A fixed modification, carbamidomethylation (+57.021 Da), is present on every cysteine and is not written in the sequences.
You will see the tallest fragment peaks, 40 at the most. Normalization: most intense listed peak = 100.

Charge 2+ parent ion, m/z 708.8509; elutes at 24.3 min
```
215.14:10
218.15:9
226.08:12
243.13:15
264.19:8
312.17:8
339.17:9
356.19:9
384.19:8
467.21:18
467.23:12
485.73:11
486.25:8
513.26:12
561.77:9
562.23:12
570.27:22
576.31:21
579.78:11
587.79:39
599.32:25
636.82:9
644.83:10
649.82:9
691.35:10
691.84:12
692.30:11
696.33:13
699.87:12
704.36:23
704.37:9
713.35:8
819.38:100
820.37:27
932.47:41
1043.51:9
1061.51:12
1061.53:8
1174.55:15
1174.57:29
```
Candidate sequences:
* EINQLDQETQAK	high, 99%
Modifications: none; Molecular formula: C58H97N17O24; Calculated monoisotopic mass: 1415.6892 Da; Error: -1.4 ppm; Explained intensity: 48%; Bond coverage: 5 of 11; Protein: Glutamate--tRNA ligase (NEF87_001985, A0ABY6HQA7); Protein positions: 56-67; Precursor neutral mass: 1415.687 Da; Stretches of unproven order: E1-I2, N3-Q4, Q7-Q10, A11-K12
Peak identities: 215.14 a_2, 218.15 y_2, 243.13 b_2, 339.17 b_3-H2O, 356.19 int INQ, 467.23 b_4-H2O, 587.79 y_10 2+, 704.36 y_6, 713.35 b_6, 819.38 y_7, 932.47 y_8, 1043.51 y_9-NH3, 1174.57 y_10

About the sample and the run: Sample from Candidatus Lokiarchaeum ossiferum. Sample details: material: formaldehyde-crosslinked cell lysate; treatment: anti-Lokiactin antibody pull-down; extract: immunoprecipitation, on-bead digest. Proteolysis was carried out with trypsin. MS/MS acquired on timsTOF HT.